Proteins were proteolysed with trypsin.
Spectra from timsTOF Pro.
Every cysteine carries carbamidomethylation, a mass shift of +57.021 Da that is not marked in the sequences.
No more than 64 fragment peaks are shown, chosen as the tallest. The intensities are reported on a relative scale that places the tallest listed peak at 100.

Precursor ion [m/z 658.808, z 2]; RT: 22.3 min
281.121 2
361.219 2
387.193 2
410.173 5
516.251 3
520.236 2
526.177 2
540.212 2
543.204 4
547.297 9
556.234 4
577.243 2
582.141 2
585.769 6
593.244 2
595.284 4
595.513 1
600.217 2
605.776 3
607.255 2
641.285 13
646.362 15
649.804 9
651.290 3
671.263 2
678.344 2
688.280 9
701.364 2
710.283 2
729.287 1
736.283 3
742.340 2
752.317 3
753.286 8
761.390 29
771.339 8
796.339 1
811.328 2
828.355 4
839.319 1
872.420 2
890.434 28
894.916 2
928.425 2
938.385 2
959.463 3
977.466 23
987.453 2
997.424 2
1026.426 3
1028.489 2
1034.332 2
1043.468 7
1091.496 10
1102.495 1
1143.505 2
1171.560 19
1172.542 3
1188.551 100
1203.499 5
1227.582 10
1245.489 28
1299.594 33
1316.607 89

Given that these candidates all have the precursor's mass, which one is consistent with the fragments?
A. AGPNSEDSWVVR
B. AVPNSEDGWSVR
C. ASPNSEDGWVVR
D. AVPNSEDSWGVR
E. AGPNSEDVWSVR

E
Ion types: b and y; matched: 8 for A, 2 for B, 0 for C, 0 for D and 10 for E.

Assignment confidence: confident
Peak labels: 361.219 is y3; 543.204 is internal PNSED; 547.297 is y4; 556.234 is b6; 646.362 is y5; 649.804 is precursor-H2O(2+); 671.263 is b7; 752.317 is b8-H2O; 761.390 is y6; 872.420 is y7-H2O; 890.434 is y7; 938.385 is b9-H2O; 959.463 is y8-H2O; 977.466 is y8; 1026.426 is b10-NH3; 1091.496 is y9; 1188.551 is y10; 1227.582 is y11-H2O